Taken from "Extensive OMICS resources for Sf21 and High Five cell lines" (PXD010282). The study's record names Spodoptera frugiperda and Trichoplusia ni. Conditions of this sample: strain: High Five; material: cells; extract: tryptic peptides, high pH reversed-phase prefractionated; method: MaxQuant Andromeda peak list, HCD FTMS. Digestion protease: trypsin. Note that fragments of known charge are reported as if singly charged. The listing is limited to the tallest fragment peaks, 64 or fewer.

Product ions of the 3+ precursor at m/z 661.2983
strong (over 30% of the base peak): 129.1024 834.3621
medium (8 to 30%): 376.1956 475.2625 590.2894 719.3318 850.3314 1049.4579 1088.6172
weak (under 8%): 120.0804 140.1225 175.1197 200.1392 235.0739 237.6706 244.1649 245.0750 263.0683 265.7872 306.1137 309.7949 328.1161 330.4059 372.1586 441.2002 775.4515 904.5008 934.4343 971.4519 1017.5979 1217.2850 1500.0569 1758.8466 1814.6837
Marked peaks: 175.12 y1 +R; 376.20 y3 +SN; 475.26 y4 +V; 590.29 y5 +D; 719.33 y6 +E; 834.36 y7 +D; 200.14 b2 +AK; 934.43 b8; 1049.46 b9 +D; 235.07 int(M[+15.9949]D-28); 245.08 int(DE); 263.07 int(M[+15.9949]D); 328.12 int(PDD); 441.20 int(PDDL); 120.08 F immonium
Shortlist:
  AKPDDLFM[+15.9949]DVDEDVSNR: 0.98
Elemental formula: C82H128N22O33S | Error: -0.2 ppm | Matched intensity: 64% | Backbone bonds with an ion: 9 of 16 | Protein match: Centromere-associated protein E-like isoform X1 (LOC113507252, A0A7E5X0I2) | Organism: Trichoplusia ni | Neutral mass: 1980.873 Da